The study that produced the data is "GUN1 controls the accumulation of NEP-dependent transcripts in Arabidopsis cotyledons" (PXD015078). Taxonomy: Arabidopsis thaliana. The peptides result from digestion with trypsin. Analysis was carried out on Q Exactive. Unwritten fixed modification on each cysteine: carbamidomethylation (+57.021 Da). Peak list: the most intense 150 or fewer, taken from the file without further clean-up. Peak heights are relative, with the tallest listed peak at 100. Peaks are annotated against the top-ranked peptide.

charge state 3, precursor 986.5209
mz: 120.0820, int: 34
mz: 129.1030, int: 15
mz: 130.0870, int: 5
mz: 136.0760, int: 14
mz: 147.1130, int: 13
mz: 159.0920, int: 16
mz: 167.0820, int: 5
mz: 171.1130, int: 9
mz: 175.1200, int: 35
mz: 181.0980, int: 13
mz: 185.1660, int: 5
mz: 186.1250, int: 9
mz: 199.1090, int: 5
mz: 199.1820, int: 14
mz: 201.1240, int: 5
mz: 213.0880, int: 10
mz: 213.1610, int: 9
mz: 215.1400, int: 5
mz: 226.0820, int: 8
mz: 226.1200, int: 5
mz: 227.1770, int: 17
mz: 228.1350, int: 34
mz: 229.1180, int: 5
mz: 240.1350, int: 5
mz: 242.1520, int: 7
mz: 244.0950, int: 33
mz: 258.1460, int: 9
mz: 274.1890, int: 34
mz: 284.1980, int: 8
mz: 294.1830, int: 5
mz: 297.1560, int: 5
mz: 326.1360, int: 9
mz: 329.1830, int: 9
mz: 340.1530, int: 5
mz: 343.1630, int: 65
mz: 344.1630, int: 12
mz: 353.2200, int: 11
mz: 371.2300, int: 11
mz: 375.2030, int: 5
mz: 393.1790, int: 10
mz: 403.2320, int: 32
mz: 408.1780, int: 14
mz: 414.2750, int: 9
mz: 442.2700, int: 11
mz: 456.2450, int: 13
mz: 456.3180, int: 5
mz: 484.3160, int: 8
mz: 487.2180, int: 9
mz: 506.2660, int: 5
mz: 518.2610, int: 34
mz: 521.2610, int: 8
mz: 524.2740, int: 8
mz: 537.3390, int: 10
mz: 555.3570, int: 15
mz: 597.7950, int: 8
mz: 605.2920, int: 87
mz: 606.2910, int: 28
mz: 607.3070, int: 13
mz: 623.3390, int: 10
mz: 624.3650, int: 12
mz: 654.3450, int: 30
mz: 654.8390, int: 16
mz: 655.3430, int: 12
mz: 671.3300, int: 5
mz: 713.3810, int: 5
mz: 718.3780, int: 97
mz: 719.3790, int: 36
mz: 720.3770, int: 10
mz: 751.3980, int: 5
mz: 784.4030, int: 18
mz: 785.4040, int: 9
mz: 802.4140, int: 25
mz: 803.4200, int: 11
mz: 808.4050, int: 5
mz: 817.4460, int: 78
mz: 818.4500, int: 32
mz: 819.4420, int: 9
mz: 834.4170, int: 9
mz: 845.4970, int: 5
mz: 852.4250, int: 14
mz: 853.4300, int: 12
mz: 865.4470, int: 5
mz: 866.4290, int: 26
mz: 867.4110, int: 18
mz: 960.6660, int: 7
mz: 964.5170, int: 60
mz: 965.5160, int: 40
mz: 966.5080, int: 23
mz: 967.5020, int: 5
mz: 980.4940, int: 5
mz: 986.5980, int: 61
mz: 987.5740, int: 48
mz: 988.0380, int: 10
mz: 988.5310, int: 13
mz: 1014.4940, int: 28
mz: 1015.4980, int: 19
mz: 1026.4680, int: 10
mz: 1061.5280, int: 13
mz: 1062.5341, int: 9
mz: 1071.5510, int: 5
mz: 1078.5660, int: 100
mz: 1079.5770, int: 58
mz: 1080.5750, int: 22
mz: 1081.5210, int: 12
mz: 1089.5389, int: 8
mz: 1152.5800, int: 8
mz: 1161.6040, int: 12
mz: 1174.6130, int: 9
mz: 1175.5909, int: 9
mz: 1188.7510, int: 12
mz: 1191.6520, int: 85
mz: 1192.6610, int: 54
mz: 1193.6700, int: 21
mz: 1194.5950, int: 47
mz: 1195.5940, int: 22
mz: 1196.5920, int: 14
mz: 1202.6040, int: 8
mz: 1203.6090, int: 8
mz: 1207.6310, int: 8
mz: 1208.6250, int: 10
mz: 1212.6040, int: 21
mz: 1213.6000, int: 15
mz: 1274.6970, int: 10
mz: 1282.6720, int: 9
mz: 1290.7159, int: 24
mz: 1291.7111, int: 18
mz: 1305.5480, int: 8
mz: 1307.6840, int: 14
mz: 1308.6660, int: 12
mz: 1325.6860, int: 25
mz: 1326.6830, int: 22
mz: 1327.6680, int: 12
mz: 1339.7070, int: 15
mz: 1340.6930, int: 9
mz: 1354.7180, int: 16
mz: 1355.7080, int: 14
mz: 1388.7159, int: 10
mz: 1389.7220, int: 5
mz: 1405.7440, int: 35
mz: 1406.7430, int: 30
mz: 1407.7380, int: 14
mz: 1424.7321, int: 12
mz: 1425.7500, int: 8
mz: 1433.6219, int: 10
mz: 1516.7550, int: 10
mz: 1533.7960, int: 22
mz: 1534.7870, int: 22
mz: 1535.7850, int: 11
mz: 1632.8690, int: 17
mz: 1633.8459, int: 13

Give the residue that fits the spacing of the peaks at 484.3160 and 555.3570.
The separation is 71.0410, consistent with alanine (A) at residue mass 71.0371.

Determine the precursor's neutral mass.
That works out to 2956.541 Da: (m/z − 1.00728) × 3.

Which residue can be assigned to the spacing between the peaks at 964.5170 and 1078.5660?
The spacing of 114.0490 matches asparagine (N), whose residue mass is 114.0429.

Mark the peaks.
175.1200 y1, 274.1890 y2, 403.2320 y3, 518.2610 y4, 605.2920 y5, 718.3780 y6, 817.4460 y7, 964.5170 y8, 1078.5660 y9, 1191.6520 y10, 1290.7159 y11, 1405.7440 y12, 1533.7960 y13, 1632.8690 y14, 227.1770 b2, 284.1980 b3, 371.2300 b4, 484.3160 b5, 555.3570 b6, 802.4140 b8, 1014.4940 b10, 1212.6040 b12, 1325.6860 b13, 1061.5280 y9-NH3, 1174.6130 y10-NH3, 1388.7159 y12-NH3, 1516.7550 y13-NH3, 353.2200 b4-H2O, 537.3390 b6-H2O, 784.4030 b8-H2O, 1194.5950 b12-H2O, 1307.6840 b13-H2O, 199.1820 a2, 456.3180 a5, 171.1130 LG internal, 181.0980 PT-H2O internal, 185.1660 IV-CO internal, 199.1090 PT internal, 201.1240 SL internal, 213.0880 PD internal, 213.1610 IV internal, 215.1400 TI internal, 228.1350 VQ internal, 229.1180 EV internal, 240.1350 LGS-H2O internal, 244.0950 QD internal, 258.1460 LGS internal, 329.1830 GSLA internal, 343.1630 VQD internal, 375.2030 LNF internal, 442.2700 TIVQ internal, 456.2450 IVQD internal, 524.2740 PDPTI internal, 654.3450 PTIVQD internal, 120.0820 Imm-F, 344.1630 VQD internal+i, 606.2910 y5+i, 655.3430 PTIVQD internal+i, 719.3790 y6+i, 720.3770 y6+2i, 785.4040 b8-H2O+i, 803.4200 b8+i, 818.4500 y7+i, 965.5160 y8+i, 1015.4980 b10+i, 1062.5341 y9-NH3+i, 1079.5770 y9+i, 1080.5750 y9+2i, 1192.6610 y10+i, 1193.6700 y10+2i, 1195.5940 b12-H2O+i, 1196.5920 b12-H2O+2i, 1213.6000 b12+i, 1291.7111 y11+i, 1326.6830 b13+i, 1389.7220 y12-NH3+i, 1406.7430 y12+i, 1407.7380 y12+2i, 1534.7870 y13+i, 1535.7850 y13+2i

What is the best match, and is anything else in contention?
- ILGSLASCPDPTIVQDVLNFVLSDEVR (confidence 99%)

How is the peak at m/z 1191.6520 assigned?
What appears at m/z 1191.6520 is y10, namely the last 10 residues (LNFVLSDEVR), charge 1+.